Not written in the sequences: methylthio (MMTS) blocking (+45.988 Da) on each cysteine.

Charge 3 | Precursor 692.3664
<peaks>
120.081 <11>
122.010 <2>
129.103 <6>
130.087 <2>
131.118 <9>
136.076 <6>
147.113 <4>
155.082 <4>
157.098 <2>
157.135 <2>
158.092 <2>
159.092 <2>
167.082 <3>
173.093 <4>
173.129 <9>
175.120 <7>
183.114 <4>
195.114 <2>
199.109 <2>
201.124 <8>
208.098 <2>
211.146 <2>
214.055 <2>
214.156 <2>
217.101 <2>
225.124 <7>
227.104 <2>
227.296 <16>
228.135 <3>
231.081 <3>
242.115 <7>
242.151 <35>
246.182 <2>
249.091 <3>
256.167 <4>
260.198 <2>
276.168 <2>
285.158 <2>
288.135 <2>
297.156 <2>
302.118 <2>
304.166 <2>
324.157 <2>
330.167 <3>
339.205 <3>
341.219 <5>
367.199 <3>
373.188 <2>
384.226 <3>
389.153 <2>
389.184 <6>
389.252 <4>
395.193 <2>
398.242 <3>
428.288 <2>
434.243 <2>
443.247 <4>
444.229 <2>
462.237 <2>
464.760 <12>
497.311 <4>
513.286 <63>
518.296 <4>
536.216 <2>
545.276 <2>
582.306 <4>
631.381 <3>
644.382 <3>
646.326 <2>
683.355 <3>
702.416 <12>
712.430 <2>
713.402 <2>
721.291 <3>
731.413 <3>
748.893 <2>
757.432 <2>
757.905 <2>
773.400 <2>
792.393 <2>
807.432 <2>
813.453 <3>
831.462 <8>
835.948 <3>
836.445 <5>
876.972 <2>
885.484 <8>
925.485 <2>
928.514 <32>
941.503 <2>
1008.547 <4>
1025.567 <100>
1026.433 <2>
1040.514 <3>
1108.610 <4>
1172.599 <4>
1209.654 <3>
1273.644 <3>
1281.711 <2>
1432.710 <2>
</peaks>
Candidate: IQVGVFSATM[Oxidation]PPEALEITR
Estimated confidence: 0.99
Formula: C92H151N23O29S
Theoretical neutral mass: 2074.0769 Da
Cleavages seen: 17 of 18
Observed mass: 2074.077 Da
Order not fixed by the main ion series: I1-Q2
Annotated peaks: 120.081 Imm-F, 129.103 VG-28 internal, 155.082 AT-18 internal, 157.098 VG internal, 158.092 y1-17, 173.093 AT internal, 175.120 y1, 195.114 PP internal, 199.109 PE-28 internal, 214.156 a2, 225.124 b2-17, 227.104 PE internal, 228.135 QV internal, 231.081 TM[Oxidation]-18 internal, 242.151 b2, 249.091 TM[Oxidation] internal, 256.167 VGV internal, 276.168 y2, 285.158 QVG internal, 304.166 GVF internal, 324.157 PPE internal, 341.219 b3, 384.226 QVGV internal, 389.252 y3, 395.193 PPEA internal, 398.242 b4, 464.760 y8^2, 497.311 b5, 513.286 y9^2, 518.296 y4, 631.381 y5, 644.382 b6, 702.416 y6, 713.402 b7-18, 731.413 b7, 813.453 y7-18, 831.462 y7, 885.484 b9-18, 928.514 y8, 1008.547 y9-17, 1025.567 y9, 1108.610 y10-64, 1172.599 y10, 1209.654 y11-64, 1273.644 y11

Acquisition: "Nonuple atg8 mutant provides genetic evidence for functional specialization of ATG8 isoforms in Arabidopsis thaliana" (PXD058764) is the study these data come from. Biological source: Arabidopsis thaliana. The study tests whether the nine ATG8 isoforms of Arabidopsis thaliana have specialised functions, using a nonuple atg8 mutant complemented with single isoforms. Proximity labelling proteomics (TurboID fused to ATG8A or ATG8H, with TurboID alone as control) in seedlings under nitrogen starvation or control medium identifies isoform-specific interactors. Conditions of this sample: strain: Col-0; material: seedlings, 7-day-old; extract: streptavidin pull-down of biotinylated proteins, on-bead trypsin digest. Digestion was done with trypsin. MS/MS on Orbitrap Exploris 480, fragmentation by HCD.